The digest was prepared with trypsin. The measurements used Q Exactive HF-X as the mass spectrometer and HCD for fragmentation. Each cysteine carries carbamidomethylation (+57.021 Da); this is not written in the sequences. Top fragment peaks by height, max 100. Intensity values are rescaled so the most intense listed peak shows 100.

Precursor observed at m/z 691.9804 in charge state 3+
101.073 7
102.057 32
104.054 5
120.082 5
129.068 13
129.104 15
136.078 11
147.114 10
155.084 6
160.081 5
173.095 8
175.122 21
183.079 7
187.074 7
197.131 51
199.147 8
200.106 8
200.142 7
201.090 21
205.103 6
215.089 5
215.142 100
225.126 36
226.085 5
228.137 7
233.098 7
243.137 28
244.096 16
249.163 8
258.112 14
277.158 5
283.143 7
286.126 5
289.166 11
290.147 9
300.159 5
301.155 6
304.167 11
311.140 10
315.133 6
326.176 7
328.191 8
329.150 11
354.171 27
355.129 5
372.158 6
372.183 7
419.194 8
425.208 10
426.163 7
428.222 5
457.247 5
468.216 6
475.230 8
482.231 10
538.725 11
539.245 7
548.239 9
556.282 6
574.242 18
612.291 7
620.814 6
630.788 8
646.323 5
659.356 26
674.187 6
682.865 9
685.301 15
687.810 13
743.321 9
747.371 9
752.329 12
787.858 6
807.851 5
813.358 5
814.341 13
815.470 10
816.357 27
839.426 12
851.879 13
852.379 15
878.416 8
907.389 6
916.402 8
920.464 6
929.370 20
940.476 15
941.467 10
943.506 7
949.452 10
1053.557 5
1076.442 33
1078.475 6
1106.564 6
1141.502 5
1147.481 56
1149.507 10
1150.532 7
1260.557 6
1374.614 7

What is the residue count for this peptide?
18 residues in total.

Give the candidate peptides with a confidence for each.
EIEAGAENIAFDEHEEDR [99%]

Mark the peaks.
y1	175.12
y2	290.15
y3	419.19
y4	548.24
y5	685.30
y6	814.34
y7	929.37
y8	1076.44
y8²⁺	538.73
y9	1147.48
y9²⁺	574.24
y10	1260.56
y10²⁺	630.79
y11	1374.61
y11²⁺	687.81
y12²⁺	752.33
y13²⁺	787.86
y14²⁺	816.36
y15²⁺	851.88
y16²⁺	916.40
b2	243.14
b3	372.18
y12-H2O²⁺	743.32
y14-NH3²⁺	807.85
y16-H2O²⁺	907.39
b2-H2O	225.13
b3-H2O	354.17
b4-H2O	425.21
b5-H2O	482.23
a1	102.06
a2	215.14
internal AG-CO	101.07
internal AG	129.07
internal EA-CO	173.10
internal EA-H2O	183.08
internal AGA	200.11
internal NI-CO	200.14
internal EA	201.09
internal EN-H2O	226.09
internal NI	228.14
internal EN	244.10
internal EAG	258.11
internal AEN	315.13
internal EAGA	329.15
internal GAEN	372.16
internal AENI	428.22
F immonium	120.08
y15²⁺ M+1	852.38
Probably co-isolated: MTAEAMTELDNR, 2+, precursor 691.32. Ions: b2 233.10, y2 289.17, y5 646.32, y6 747.37, y7 878.42, y8 949.45